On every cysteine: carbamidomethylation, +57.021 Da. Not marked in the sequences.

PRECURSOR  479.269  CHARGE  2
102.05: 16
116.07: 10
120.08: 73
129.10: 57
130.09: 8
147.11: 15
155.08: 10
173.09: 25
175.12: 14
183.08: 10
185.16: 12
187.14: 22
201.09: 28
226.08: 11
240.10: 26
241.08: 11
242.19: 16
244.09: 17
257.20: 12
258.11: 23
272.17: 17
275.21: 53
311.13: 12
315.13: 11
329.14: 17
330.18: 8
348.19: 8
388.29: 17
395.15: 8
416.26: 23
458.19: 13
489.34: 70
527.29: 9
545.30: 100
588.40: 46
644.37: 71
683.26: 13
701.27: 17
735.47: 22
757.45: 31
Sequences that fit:
1. EALVEQLR: 99%
PTMs: none; Molecular formula: C41H72N12O14; Theoretical neutral mass: 956.5291 Da; Explained intensity: 33%; Cleavages seen: 5 of 7; Residues whose order the peaks leave open: E1-A2, Q6-L7
Ion assignments: 545.30 -> y4, 644.37 -> y5, 757.45 -> y6, 201.09 -> b2, 173.09 -> a2, 416.26 -> y3, 102.05 -> a1, 175.12 -> y1, 183.08 -> b2-H2O, 527.29 -> y4-H2O

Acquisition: Protease used: trypsin. Instrument used: Orbitrap Fusion Lumos. Fragmentation used: HCD.